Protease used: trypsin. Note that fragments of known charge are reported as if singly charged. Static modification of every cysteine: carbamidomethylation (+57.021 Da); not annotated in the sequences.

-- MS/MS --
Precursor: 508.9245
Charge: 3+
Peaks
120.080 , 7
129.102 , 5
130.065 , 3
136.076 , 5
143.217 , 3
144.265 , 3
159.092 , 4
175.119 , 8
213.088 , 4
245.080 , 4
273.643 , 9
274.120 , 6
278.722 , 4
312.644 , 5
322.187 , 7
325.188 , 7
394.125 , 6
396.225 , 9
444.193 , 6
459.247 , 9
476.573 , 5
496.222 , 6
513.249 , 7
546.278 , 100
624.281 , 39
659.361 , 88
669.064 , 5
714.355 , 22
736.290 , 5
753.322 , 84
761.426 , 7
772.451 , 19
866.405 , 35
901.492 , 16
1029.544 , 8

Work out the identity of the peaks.
ion	m/z
immonium F	120.08
immonium W	159.09
y1	175.12
internal PD	213.09
y4^2+	273.64
y2	322.19
y3	459.25
y11^3+	476.57
b4	496.22
y4	546.28
b5	624.28
y5	659.36
y11^2+	714.36
b6-NH3	736.29
b6	753.32
y6	772.45
b7	866.41
y7	901.49
y8	1029.54

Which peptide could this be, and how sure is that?
PPDWQEILSHFR (very high, 99%)